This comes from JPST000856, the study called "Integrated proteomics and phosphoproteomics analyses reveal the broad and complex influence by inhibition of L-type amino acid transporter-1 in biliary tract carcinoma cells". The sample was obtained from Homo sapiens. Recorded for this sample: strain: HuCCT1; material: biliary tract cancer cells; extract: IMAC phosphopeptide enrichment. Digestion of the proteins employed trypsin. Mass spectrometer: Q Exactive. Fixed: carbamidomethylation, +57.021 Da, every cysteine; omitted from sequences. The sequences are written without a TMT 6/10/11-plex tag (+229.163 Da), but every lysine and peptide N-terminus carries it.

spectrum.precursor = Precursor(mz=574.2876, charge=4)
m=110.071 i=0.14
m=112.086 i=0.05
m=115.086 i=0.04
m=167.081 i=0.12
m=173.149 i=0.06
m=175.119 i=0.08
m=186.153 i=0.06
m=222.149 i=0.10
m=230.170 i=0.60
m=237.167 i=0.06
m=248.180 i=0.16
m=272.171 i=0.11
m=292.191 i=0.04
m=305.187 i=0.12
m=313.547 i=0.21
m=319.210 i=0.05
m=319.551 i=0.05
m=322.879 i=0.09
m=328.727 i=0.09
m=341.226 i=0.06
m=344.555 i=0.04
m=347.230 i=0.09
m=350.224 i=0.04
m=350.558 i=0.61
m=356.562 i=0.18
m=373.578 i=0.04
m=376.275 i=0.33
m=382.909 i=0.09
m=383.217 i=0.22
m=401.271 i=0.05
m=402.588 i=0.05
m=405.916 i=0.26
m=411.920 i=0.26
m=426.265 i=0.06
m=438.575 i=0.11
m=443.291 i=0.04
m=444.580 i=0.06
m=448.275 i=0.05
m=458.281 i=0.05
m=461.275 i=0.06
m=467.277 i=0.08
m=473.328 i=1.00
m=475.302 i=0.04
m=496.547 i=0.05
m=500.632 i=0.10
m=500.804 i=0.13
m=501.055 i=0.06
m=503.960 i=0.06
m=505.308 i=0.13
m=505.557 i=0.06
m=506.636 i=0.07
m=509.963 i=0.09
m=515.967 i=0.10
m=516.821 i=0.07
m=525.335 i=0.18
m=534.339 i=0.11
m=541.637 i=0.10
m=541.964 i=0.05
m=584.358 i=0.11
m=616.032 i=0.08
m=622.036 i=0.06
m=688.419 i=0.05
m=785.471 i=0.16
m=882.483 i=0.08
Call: GRPS(+79.97)KT(+79.97)PS(+79.97)PSQPK (confidence 0.90)
Modified residues: phosphorylation on S4, phosphorylation on T6 and phosphorylation on S8 | Formula: C82[13C]12H162N22[15N]3O34P3 | Calculated monoisotopic mass: 2293.1243 Da | Explained intensity: 34% | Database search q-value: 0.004 | From protein: Sister chromatid cohesion protein PDS5 homolog B (PDS5B, Q9NTI5) | Location: 1376-1388 | Species: Homo sapiens | Measured neutral mass: 2293.121 Da | Order not shown by the fragments: G1-R2, P3-S8, S10-Q11
Fragment annotation:
112.086: R-NH3 immonium
222.149: b2++
230.170: cleaved tag
237.167: y2++
305.187: b4-H3PO4++
376.275: y1
426.265: b2-NH3
443.291: b2
473.328: y2
584.358: y3-NH3
688.419: y4
785.471: y5